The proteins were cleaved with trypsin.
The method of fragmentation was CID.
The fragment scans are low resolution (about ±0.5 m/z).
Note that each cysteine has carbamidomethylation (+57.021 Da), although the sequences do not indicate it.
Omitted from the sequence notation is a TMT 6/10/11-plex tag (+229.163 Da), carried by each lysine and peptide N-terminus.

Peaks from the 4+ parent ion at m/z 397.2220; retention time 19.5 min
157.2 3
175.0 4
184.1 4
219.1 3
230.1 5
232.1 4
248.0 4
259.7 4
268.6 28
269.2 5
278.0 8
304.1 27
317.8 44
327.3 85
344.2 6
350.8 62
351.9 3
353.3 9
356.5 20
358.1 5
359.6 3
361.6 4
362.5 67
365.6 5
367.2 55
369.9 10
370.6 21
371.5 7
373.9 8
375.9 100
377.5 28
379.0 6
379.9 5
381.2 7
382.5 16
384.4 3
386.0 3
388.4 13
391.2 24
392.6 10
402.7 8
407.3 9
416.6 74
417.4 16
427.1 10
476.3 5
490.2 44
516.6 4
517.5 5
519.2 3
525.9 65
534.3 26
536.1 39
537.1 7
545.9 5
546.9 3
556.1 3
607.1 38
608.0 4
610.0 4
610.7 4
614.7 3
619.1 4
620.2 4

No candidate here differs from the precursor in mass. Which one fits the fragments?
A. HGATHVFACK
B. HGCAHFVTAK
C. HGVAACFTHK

Result: A, HGATHVFACK.

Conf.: confident
Peak identities: 268.6: y_2++, 304.1: y_3++, 327.3: b_7+++, 350.8: b_8+++, 367.2: b_5++ or b_1, 375.9: y_1, 377.5: y_4++, 388.4: y_8+++, 392.6: p-H2O++++, 416.6: b_6++, 427.1: y_5++, 490.2: b_7++, 525.9: b_8++, 536.1: y_2, 537.1: y_2 isotope, 607.1: y_3, 608.0: y_3 isotope